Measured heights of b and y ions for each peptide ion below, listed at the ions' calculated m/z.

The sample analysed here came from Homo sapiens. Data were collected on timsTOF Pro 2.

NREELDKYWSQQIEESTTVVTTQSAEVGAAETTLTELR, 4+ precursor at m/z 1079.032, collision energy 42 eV
```
(175.119, 100) y1
(400.194, 34) b3
(417.240, 53) y7^2
(417.246, 58) y3
(518.293, 62) y4
(524.757, 68) b8^2
(529.237, 61) b4
(617.796, 71) b9^2
(631.377, 35) y5
(642.321, 54) b5
(725.341, 78) b11^2
(732.425, 37) y6
(757.348, 49) b6
(774.399, 70) y15^2
(789.371, 45) b12^2
(833.473, 45) y7
(885.442, 23) b7
(910.434, 72) b14^2
(962.515, 57) y8
(974.955, 52) b15^2
(1018.471, 70) b16^2
(1033.552, 54) y9
(1048.506, 26) b8
(1068.995, 91) b17^2
(1104.589, 51) y10
(1119.519, 66) b18^2
(1161.611, 59) y11
(1169.053, 21) b19^2
(1218.588, 41) b20^2
(1234.585, 32) b9
(1260.679, 76) y12
(1269.111, 46) b21^2
(1319.635, 70) b22^2
(1389.722, 42) y13
(1449.676, 41) b11
(1460.759, 22) y14
(1462.699, 63) b25^2
(1547.791, 19) y15
(1577.734, 19) b12
(1690.818, 40) b13
(1776.897, 19) y17
(1819.861, 9) b14
(1948.937, 38) b35^2
```

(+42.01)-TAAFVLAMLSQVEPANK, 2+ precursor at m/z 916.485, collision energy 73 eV
```
(215.103, 9) b2
(286.140, 81) b3
(433.208, 100) b4
(532.277, 15) b5
(785.415, 4) y7
(1116.572, 5) y10
(1187.609, 9) y11
(1274.681, 10) b12
(1300.693, 7) y12
(1399.761, 14) y13
(1546.830, 10) y14
```

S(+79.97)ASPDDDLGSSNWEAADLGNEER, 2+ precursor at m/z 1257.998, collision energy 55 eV
```
(175.119, 68) y1
(304.162, 65) y2
(326.075, 42) b3
(433.204, 46) y3
(547.247, 31) y4
(604.269, 80) y5
(717.353, 100) y6
(768.208, 31) b7
(832.380, 65) y7
(903.417, 81) y8
(974.454, 64) y9
(1103.496, 47) y10
(1289.576, 42) y11
(1403.619, 24) y12
(1490.651, 33) y13
(1577.683, 10) y14
(1634.704, 54) y15
(1747.788, 19) y16
(1862.815, 35) y17
(1977.842, 50) y18
```

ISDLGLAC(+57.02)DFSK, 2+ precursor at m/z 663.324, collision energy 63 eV
```
(201.123, 32) b2
(234.145, 55) y2
(316.150, 40) b3
(381.213, 20) y3
(486.256, 23) b5
(496.240, 29) y4
(656.271, 47) y5
(727.308, 45) y6
(840.392, 25) y7
(897.413, 100) y8
(1010.498, 26) y9
(1125.525, 39) y10
(1212.557, 39) y11
```

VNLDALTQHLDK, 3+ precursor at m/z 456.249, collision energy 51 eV
```
(262.140, 86) y2
(375.224, 95) y3
(512.283, 100) y4
(640.341, 46) y5
(741.389, 79) y6
(925.510, 26) y8
(1040.537, 55) y9
```

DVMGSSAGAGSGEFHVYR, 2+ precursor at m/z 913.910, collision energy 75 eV
```
(338.182, 18) y2
(346.143, 16) b3
(437.251, 100) y3
(490.197, 40) b5
(574.310, 45) y4
(721.378, 58) y5
(776.324, 43) b9
(850.421, 54) y6
(907.442, 35) y7
(994.474, 63) y8
(1051.496, 9) y9
(1122.533, 38) y10
(1179.554, 52) y11
(1250.591, 90) y12
(1337.623, 29) y13
(1390.569, 10) b15
(1424.655, 17) y14
(1481.677, 57) y15
(1489.638, 32) b16
(1612.717, 14) y16
```

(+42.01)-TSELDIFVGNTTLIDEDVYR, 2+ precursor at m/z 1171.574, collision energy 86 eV
```
(338.182, 44) y2
(360.140, 93) b3
(437.251, 83) y3
(473.224, 38) b4
(552.278, 100) y4
(588.251, 79) b5
(681.320, 61) y5
(701.335, 43) b6
(796.347, 50) y6
(848.404, 39) b7
(909.431, 99) y7
(947.472, 37) b8
(1004.494, 65) b9
(1022.515, 45) y8
(1123.563, 11) y9
(1224.611, 31) y10
(1338.654, 52) y11
(1395.675, 85) y12
(1494.743, 48) y13
(1641.812, 28) y14
(1754.896, 20) y15
(1869.923, 11) y16
```

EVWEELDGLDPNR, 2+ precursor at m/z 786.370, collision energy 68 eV
```
(229.118, 46) b2
(289.162, 18) y2
(386.215, 91) y3
(415.198, 42) b3
(501.242, 34) y4
(544.240, 27) b4
(614.326, 30) y5
(671.347, 100) y6
(673.283, 39) b5
(786.367, 28) b6
(786.374, 36) y7
(899.458, 37) y8
(1028.501, 55) y9
(1157.543, 69) y10
(1343.623, 32) y11
```

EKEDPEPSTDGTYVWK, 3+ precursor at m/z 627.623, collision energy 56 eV
```
(258.145, 87) b2
(333.192, 76) y2
(387.187, 58) b3
(432.261, 65) y3
(502.214, 66) b4
(577.280, 100) y10^2
(595.324, 77) y4
(599.267, 60) b5
(725.304, 46) b13^2
(728.310, 62) b6
(753.393, 79) y6
(868.420, 20) y7
(969.468, 63) y8
(1056.500, 23) y9
(1153.552, 63) y10
(1282.595, 12) y11
(1548.670, 11) b14
```

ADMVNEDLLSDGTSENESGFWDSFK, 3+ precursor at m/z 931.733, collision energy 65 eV
```
(294.181, 95) y2
(318.112, 52) b3
(381.213, 97) y3
(417.180, 35) b4
(487.224, 63) y8^2
(496.240, 58) y4
(531.223, 39) b5
(660.266, 36) b6
(682.320, 38) y5
(716.804, 81) y12^2
(775.293, 64) b7
(829.388, 64) y6
(853.352, 8) y15^2
(886.409, 98) y7
(888.377, 19) b8
(896.868, 60) y16^2
(973.441, 100) y8
(1001.461, 40) b9
(1009.953, 25) y18^2
(1067.466, 7) y19^2
(1088.493, 55) b10
(1102.484, 15) y9
(1189.009, 44) y21^2
(1203.520, 44) b11
(1216.527, 15) y10
(1345.570, 31) y11
(1432.602, 42) y12
(1533.649, 40) y13
(1590.671, 19) y14
(1792.730, 7) y16
(1905.814, 9) y17
```

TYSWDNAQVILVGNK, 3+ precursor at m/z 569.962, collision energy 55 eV
```
(261.156, 94) y2
(265.118, 94) b2
(318.177, 70) y3
(352.150, 39) b3
(417.246, 89) y4
(530.330, 100) y5
(643.414, 31) y6
(742.482, 31) y7
(870.541, 61) y8
(966.395, 11) b8
```

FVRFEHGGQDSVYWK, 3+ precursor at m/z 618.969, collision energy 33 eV
```
(147.113, 100) y1
(202.126, 1) b3^2
(247.144, 2) b2
(333.192, 2) y2
(403.245, 6) b3
(408.711, 4) b6^2
(437.222, 3) b7^2
(465.733, 4) b8^2
(529.762, 5) b9^2
(550.314, 1) b4
(587.275, 5) b10^2
(588.775, 3) y10^2
(630.791, 3) b11^2
(679.356, 11) b5
(680.326, 2) b12^2
(682.356, 1) y5
(816.415, 5) b6
(873.437, 2) b7
(930.458, 4) b8
(1039.484, 1) y9
(1058.517, 2) b9
(1173.544, 4) b10
(1176.543, 2) y10
(1260.576, 1) b11
```

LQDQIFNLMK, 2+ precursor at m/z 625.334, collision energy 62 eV
```
(242.150, 52) b2
(278.153, 69) y2
(357.177, 70) b3
(391.237, 100) y3
(485.235, 45) b4
(505.280, 85) y4
(652.349, 50) y5
(765.433, 77) y6
(859.431, 32) b7
(893.491, 40) y7
(1008.518, 56) y8
(1136.577, 41) y9
```

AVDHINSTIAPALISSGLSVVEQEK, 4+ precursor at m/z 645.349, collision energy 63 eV
```
(212.103, 83) b4^2
(423.199, 79) b4
(511.767, 96) b10^2
(536.283, 100) b5
(632.325, 47) y5
(650.326, 57) b6
(737.358, 42) b7
(838.405, 68) b8
(924.497, 47) b19^2
(988.531, 20) y9
(1022.527, 82) b10
(1023.565, 23) b21^2
(1303.700, 62) b13
```